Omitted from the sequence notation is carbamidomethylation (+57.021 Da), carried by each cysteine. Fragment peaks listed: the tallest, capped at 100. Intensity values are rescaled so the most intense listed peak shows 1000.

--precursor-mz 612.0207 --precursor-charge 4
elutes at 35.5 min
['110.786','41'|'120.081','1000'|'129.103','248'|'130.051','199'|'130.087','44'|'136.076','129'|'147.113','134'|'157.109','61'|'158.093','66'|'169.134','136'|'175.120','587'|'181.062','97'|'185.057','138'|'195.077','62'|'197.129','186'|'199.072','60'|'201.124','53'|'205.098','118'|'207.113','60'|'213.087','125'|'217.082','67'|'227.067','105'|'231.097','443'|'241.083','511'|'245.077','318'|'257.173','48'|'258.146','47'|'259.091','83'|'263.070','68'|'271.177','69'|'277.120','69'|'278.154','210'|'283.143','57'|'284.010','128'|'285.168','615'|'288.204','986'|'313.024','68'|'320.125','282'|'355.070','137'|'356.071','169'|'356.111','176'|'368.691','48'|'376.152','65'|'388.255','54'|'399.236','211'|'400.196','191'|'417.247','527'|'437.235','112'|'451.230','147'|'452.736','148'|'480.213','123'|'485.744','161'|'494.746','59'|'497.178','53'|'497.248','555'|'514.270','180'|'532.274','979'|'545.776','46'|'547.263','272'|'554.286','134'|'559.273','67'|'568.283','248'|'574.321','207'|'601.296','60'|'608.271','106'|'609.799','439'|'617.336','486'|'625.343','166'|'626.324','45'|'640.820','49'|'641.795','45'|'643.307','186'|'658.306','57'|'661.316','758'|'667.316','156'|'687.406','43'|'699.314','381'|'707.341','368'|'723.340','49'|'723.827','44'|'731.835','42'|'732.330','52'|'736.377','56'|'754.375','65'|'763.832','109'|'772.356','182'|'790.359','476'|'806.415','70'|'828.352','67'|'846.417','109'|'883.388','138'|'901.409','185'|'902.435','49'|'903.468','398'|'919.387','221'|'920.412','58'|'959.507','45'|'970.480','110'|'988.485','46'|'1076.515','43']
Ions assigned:
| m/z | ion |
|---|---|
| 175.120 | y1 |
| 288.204 | y2 |
| 417.247 | y3 |
| 532.274 | y4 |
| 661.316 | y5 |
| 790.359 | y6 |
| 285.168 | b2 |
| 497.248 | b4 |
| 625.343 | b5 |
| 451.230 | b7(2+) |
| 988.485 | b8 |
| 494.746 | b8(2+) |
| 568.283 | b9(2+) |
| 641.795 | b10(2+) |
| 699.314 | b11(2+) |
| 763.832 | b12(2+) |
| 828.352 | b13(2+) |
| 157.109 | y1-H2O |
| 158.093 | y1-NH3 |
| 271.177 | y2-NH3 |
| 399.236 | y3-H2O |
| 643.307 | y5-H2O |
| 772.356 | y6-H2O |
| 736.377 | b6-H2O |
| 368.691 | b6-H2O(2+) |
| 970.480 | b8-H2O |
| 485.744 | b8-H2O(2+) |
| 559.273 | b9-H2O(2+) |
| 257.173 | a2 |
| 213.087 | int(PD) |
| 217.082 | int(DE-CO) |
| 227.067 | int(DE-H2O) |
| 231.097 | int(EE-CO) |
| 241.083 | int(EE-H2O) |
| 245.077 | int(DE) |
| 258.146 | int(KE) |
| 259.091 | int(EE) |
| 263.070 | int(M(ox)D) |
| 277.120 | int(EF) |
| 120.081 | Imm-F |
Putative peptide: RQPDKEFSFM(ox)DEEEEDEIR
Confidence: 99%
Lower-ranked matches: none in contention
Modifications: oxidation on M10; Mass error: +4.0 ppm; Explained intensity: 58%; Bond coverage: 15 of 18; Source protein: Cdc42 effector protein 4 (CDC42EP4, Q9H3Q1)

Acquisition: Sample origin: Homo sapiens. Fragmentation by HCD.